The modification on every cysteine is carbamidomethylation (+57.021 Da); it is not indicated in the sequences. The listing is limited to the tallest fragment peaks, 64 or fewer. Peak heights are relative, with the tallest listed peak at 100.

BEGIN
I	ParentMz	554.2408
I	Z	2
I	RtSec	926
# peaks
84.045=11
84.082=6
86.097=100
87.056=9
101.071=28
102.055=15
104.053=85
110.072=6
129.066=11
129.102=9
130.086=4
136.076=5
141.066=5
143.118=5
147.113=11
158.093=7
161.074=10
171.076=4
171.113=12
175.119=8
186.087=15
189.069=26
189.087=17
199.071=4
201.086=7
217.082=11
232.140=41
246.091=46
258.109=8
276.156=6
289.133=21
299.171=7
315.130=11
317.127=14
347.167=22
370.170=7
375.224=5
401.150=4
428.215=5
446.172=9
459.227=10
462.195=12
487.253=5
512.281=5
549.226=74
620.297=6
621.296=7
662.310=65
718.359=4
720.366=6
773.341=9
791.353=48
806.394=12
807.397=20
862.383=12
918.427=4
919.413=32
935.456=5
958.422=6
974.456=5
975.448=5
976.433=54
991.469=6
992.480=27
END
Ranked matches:
1) MGGAELSDDGR | 0.99
Modified residues: none; Calculated mass: 1106.4662 Da; Matched intensity: 75%; Species: Homo sapiens; Observed mass: 1106.467 Da; Order not shown by the fragments: none
Assignments: y1 (175.119) | y2 (232.140) | y3 (347.167) | y4 (462.195) | y5 (549.226) | y6 (662.310) | y7 (791.353) | y8 (862.383) | y9 (919.413) | y10 (976.433) | b2 (189.069) | b3 (246.091) | b4 (317.127) | b5 (446.172) | y1-NH3 (158.093) | y7-H2O (773.341) | y10-H2O (958.422) | a2 (161.074) | a4 (289.133) | int. GA-CO (101.071) | int. GA (129.066) | int. GGA (186.087) | int. AE (201.086) | int. GAE (258.109) | int. GGAE (315.130) | imm(E-H2O) (84.045) | imm(L/I) (86.097) | imm(E) (102.055) | imm(M) (104.053)

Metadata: Species: Homo sapiens. Experimental condition: run type: fraction series; strain: Hep3B; material: cells; health: hepatocellular carcinoma; method: Q Exactive, data-dependent LC-MS/MS; fraction: fraction 14. The technique used to fragment the peptides was HCD.